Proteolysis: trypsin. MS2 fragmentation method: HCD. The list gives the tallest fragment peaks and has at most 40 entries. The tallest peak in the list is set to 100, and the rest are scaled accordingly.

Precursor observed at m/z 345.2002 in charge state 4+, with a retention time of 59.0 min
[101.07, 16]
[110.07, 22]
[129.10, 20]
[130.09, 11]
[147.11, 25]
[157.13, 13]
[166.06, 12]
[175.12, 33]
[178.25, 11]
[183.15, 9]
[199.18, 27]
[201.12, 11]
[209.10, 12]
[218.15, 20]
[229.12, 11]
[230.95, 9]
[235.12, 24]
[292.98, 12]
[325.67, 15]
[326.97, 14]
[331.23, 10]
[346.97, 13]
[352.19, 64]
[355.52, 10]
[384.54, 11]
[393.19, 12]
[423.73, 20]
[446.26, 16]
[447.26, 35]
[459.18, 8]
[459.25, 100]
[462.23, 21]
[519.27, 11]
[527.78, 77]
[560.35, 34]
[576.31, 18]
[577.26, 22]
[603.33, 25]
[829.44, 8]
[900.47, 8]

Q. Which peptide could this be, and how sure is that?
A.
1. LLPHASRPIMSR (99%)

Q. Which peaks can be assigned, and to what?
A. 110.07 = H immonium, 175.12 = y1, 199.18 = a2, 209.10 = int HA, 235.12 = int PH, 352.19 = y9(3+), 384.54 = y10(3+), 393.19 = y3, 423.73 = y7(2+), 459.25 = y8(2+), 519.27 = y9-NH3(2+), 527.78 = y9(2+), 576.31 = y10(2+), 603.33 = y5, 829.44 = y7-NH3, 900.47 = y8-NH3

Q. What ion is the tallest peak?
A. m/z 459.25, ion y8(2+), the last 8 residues (ASRPIMSR), charge 2+.

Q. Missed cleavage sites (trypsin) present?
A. None were missed.

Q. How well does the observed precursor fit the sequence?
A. The deviation from the calculated m/z of 345.2000 is +0.4 ppm.

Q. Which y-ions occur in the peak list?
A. y1, y3, y5, y7, y8, y9 and y10.